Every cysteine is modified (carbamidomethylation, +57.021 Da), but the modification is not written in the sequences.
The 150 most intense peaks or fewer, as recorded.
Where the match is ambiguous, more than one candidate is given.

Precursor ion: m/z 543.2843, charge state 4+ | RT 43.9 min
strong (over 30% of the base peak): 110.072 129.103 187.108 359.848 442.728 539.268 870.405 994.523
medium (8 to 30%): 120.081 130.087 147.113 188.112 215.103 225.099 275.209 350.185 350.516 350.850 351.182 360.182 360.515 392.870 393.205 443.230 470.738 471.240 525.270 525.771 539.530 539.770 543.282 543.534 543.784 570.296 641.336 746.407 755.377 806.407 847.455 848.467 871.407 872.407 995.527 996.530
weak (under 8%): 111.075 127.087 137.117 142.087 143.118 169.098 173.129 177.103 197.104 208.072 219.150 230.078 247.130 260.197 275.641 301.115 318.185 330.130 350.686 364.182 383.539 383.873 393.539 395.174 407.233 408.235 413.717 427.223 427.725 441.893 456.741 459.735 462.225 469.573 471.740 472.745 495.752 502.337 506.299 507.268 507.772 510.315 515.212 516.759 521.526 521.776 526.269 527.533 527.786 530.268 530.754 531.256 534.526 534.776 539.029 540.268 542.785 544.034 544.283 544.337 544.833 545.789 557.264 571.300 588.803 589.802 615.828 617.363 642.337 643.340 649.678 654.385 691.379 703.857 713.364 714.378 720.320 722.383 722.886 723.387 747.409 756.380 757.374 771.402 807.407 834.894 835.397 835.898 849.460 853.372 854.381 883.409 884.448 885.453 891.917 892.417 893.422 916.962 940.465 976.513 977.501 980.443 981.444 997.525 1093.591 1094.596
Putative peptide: SHKGM(ox)GLVNHVFTEDNLKK (0.99)
Molecular formula: C94H152N28O29S | Calculated mass: 2169.1001 Da | Precursor mass error: +3.7 ppm | Explained intensity: 51% | Backbone bonds with an ion: 15 of 18 | From protein: Amidophosphoribosyltransferase (PPAT, Q06203)
Fragment matches: 994.52 (y(8)) | 110.07 (Imm-H) | 129.10 (y(1)-H2O) | 539.27 (b(10)++) | 359.85 (b(10)+++) | 360.18 (b(10)+++ M+1) | 470.74 (b(9)++) | 543.53 (precursor++++ M+1) | 847.46 (y(7)) | 539.77 (b(10)++ M+1) | 543.78 (precursor++++ M+2) | 995.53 (y(8) M+1) | 225.10 (b(2)) | 543.28 (precursor++++) | 147.11 (y(1)) | 120.08 (Imm-F) | 471.24 (b(9)++ M+1) | 360.52 (b(10)+++ M+2) | 392.87 (b(11)+++) | 130.09 (y(1)-NH3) | 996.53 (y(8) M+2) | 746.41 (y(6)) | 393.21 (b(11)+++ M+1) | 275.21 (y(2)) | 540.27 (b(10)++ M+2) | 617.36 (y(5)) | 892.42 (b(16)++ M+1) | 588.80 (b(11)++) | 530.75 (b(10)-NH3++) | 539.03 (precursor-NH3++++) | 544.03 (precursor++++ M+3) | 502.34 (y(4)) | 531.26 (b(10)-NH3++ M+1) | 976.51 (y(8)-H2O) | 230.08 (internal DN) | 891.92 (b(16)++) | 940.47 (b(9)) | 1093.59 (y(9)) | 977.50 (y(8)-NH3) | 462.23 (b(9)-NH3++) | 835.40 (b(15)++ M+1) | 530.27 (b(10)-H2O++) | 835.90 (b(15)++ M+2) | 177.10 (b(3)++) | 747.41 (y(6) M+1) | 393.54 (b(11)+++ M+2) | 364.18 (b(7)++) | 722.89 (y(12)++ M+1) | 834.89 (b(15)++) | 521.78 (y(18)++++ M+1) | 883.41 (b(16)-NH3++) | 471.74 (b(9)++ M+2) | 615.83 (y(10)++) | 723.39 (y(12)++ M+2) | 413.72 (b(8)++) | 521.53 (y(18)++++) | 197.10 (a(2)) | 703.86 (b(13)-H2O++) | 1094.60 (y(9) M+1) | 441.89 (b(12)+++) | 111.08 (Imm-H M+1) | 997.53 (y(8) M+3) | 722.38 (y(12)++)

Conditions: The sample is from Homo sapiens. Sample conditions: strain: SH-SY5Y; material: cells; genotype: tetracycline-inducible TrkA expression, induced; treatment: NGF, unstimulated control (SILAC mix); method: Q Exactive, triple SILAC labelling; extract: TrkA interactome pull-down; silac time points: 0, 5, 10 min. Digest: trypsin. Fragmentation | HCD.